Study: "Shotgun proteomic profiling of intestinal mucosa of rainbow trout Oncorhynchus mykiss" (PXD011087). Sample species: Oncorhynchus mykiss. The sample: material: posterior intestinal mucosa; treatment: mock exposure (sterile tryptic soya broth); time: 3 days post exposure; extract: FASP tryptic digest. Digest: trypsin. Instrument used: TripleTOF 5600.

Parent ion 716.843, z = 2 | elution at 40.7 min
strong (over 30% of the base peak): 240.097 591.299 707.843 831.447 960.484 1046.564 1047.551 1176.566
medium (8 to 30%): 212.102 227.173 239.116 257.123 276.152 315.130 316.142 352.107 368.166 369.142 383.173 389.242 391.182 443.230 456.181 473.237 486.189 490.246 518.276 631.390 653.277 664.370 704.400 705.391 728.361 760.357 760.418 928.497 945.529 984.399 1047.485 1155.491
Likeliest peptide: QQESEAELEELK (99%)
Calculated mass: 1431.6729 Da; Explained intensity: 41%; Cleavages seen: 6 of 11; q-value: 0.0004; Measured neutral mass: 1431.671 Da
Matched peaks: 707.843 p-H2O++; 1176.566 y10; 831.447 y7; 240.097 b2-NH3; 960.484 y8; 369.142 b3-NH3; 239.116 b2-H2O; 1155.491 b10-H2O; 257.123 b2; 518.276 y4; 760.418 y6; 389.242 y3; 456.181 b4-NH3